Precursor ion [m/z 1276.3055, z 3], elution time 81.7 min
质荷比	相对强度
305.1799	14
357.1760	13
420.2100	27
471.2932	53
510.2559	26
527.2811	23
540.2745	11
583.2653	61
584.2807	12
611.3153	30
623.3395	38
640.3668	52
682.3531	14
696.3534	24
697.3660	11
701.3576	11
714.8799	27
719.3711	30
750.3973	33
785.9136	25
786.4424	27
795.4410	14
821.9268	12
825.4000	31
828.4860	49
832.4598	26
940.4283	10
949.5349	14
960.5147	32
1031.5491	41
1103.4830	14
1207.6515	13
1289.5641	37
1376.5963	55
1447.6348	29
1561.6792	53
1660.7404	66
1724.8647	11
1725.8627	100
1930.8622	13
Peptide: AGIATSAFLQAPTAGAAAALAAGNVVNASGEYDEIYDSAK, 90%
Modifications: none
Formula: C167H260N44O59
Error: +6.5 ppm
Protein: Uncharacterized protein (PTTT1_LOCUS21643, A0A8J9TC87)
Taxon: Phaeodactylum tricornutum
Measured neutral mass: 3825.895 Da
Peak annotations:
305.1799: y3
420.2100: y4
583.2653: y5
696.3534: y6
701.3576: b8-H2O
719.3711: b8
825.4000: y7
832.4598: b9
940.4283: y8
960.5147: b10
1031.5491: b11
1103.4830: y9
1289.5641: y11
1376.5963: y12
1447.6348: y13
1561.6792: y14
1660.7404: y15
1930.8622: y18

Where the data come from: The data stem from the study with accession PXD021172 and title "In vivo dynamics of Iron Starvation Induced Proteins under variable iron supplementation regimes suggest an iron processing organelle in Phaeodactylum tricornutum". This sample is of Phaeodactylum tricornutum origin. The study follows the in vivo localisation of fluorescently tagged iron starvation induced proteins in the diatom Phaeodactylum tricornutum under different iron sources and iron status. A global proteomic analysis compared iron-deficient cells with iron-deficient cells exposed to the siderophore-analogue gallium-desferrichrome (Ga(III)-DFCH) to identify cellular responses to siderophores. Sample conditions: material: cells. Proteins were digested with trypsin. Instrument: Q Exactive Plus.